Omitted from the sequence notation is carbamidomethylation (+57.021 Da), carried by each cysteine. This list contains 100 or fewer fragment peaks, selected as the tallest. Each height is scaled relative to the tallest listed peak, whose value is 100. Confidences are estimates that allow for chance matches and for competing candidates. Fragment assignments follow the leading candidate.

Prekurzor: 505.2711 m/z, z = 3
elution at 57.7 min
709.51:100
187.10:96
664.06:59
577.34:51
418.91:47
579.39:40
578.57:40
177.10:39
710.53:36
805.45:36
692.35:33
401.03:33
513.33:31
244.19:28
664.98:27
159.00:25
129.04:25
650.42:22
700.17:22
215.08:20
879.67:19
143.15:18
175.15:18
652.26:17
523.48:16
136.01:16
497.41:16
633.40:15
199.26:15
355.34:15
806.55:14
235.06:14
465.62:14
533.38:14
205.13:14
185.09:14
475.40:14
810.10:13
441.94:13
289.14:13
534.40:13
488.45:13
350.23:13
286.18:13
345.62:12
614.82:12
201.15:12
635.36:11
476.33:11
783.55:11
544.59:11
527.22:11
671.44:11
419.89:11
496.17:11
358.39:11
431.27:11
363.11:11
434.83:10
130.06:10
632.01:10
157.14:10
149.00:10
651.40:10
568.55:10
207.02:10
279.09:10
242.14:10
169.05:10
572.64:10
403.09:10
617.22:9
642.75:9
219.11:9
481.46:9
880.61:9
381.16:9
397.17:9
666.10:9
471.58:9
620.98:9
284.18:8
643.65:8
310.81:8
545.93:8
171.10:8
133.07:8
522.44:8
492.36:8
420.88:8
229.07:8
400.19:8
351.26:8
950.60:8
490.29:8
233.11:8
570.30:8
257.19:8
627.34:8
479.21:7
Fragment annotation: 175.15 (y1+) | 709.51 (y6+) | 879.67 (y8+) | 950.60 (y9+) | 533.38 (y10++) | 614.82 (y11++) | 650.42 (y12++) | 700.17 (y13++) | 215.08 (b2+) | 286.18 (b3+) | 635.36 (b6+) | 692.35 (b7+) | 805.45 (b8+) | 157.14 (y1-H2O+) | 431.27 (b4-H2O+) | 187.10 (a2+) | 710.53 (y6+ M+1) | 806.55 (b8+ M+1) | 880.61 (y8+ M+1)
Proposed sequence: DVAYDAGLPNPLLR
Posterior probability: 99%
Mods: none
Neutral mass: 1512.791 Da
Stretches of unproven order: P9-L13

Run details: Protease: trypsin. Setup: Orbitrap Fusion, HCD. MS2 resolution: low (0.5 m/z tolerance).